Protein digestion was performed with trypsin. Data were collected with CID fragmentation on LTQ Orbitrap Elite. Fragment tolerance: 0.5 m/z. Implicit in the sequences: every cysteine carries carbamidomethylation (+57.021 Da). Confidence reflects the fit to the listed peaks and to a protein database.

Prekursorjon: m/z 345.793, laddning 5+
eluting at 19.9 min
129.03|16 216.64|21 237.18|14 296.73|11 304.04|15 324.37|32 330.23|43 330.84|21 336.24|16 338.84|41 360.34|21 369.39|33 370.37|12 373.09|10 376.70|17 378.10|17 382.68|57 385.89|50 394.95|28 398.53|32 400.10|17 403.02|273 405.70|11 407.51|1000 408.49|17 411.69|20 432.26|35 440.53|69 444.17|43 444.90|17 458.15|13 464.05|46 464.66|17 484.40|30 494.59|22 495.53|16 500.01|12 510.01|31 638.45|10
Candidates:
1) VVHASDKTVEVKPGMK 0.99
Mods: none
Protein match: Histone acetyltransferase p300 (EP300, Q09472)
Residues: 1325-1340
Residues whose order the peaks leave open: V1-A4, D6-K7, T8-V9, E10-K16
Interpreted peaks:
- y7 2+, 394.95
- b4, 407.51
- b5, 494.59
- b7 2+, 369.39
- b4 M+1, 408.49